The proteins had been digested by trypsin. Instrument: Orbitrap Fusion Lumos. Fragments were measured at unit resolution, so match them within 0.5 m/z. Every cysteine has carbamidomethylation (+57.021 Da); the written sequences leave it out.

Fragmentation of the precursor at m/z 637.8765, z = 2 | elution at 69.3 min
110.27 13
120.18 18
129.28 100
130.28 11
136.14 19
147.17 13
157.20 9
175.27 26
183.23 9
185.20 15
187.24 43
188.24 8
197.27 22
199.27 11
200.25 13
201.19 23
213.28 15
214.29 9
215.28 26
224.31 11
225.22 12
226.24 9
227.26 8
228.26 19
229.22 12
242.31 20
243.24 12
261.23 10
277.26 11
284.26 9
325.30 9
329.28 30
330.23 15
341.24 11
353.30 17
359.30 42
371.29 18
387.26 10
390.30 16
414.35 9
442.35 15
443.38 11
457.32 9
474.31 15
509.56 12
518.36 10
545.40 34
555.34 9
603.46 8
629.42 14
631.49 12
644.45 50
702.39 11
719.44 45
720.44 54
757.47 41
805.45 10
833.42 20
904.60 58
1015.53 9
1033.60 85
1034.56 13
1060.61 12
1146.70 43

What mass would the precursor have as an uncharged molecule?
Mass (neutral) 1273.738 Da, computed as (m/z − 1.00728) × 2.

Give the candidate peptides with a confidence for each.
KLEFLVADALR [confident]

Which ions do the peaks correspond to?
- 120.18: imm F
- 157.20: y(1)-H2O
- 175.27: y(1)
- 224.31: b(2)-H2O
- 225.22: b(2)-NH3
- 242.31: b(2)
- 341.24: y(3)-H2O
- 353.30: b(3)-H2O
- 359.30: y(3)
- 371.29: b(3)
- 457.32: y(4)-NH3
- 474.31: y(4)
- 518.36: b(4)
- 545.40: y(5)
- 603.46: a(5)
- 631.49: b(5)
- 644.45: y(6)
- 757.47: y(7)
- 904.60: y(8)
- 1033.60: y(9)
- 1034.56: y(9) 13C
- 1146.70: y(10)

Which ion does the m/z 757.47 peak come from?
The annotation at m/z 757.47 is y(7), which stands for the last 7 residues (LVADALR), charge 1+.